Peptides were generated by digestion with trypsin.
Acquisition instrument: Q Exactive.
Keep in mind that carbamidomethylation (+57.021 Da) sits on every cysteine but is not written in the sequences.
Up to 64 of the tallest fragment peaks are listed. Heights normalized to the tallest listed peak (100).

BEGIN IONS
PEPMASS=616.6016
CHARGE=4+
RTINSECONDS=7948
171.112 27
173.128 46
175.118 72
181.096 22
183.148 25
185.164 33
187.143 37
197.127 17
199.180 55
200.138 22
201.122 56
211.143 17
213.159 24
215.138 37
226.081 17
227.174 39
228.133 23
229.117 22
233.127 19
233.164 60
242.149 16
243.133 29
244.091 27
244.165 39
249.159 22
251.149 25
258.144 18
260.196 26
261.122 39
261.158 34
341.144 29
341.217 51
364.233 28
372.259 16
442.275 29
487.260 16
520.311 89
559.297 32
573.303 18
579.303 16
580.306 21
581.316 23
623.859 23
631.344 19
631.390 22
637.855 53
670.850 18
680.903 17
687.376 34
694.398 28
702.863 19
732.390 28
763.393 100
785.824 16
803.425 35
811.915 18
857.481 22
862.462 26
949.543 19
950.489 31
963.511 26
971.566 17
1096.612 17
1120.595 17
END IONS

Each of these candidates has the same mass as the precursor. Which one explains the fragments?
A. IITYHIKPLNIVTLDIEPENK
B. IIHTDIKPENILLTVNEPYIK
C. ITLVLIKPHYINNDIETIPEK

Which one? B, IIHTDIKPENILLTVNEPYIK. Matching b and y ions: 4 for A, 11 for B and 1 for C.

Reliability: high
Interpreted peaks:
a2	199.180
b2	227.174
y2	260.196
internal PEN	341.144
internal NIL	341.217
b3	364.233
y4	520.311
b5	580.306
b10^2+	581.316
y5-18	631.344
b11^2+	637.855
b12^2+	694.398
y6	763.393
y7	862.462
y8	963.511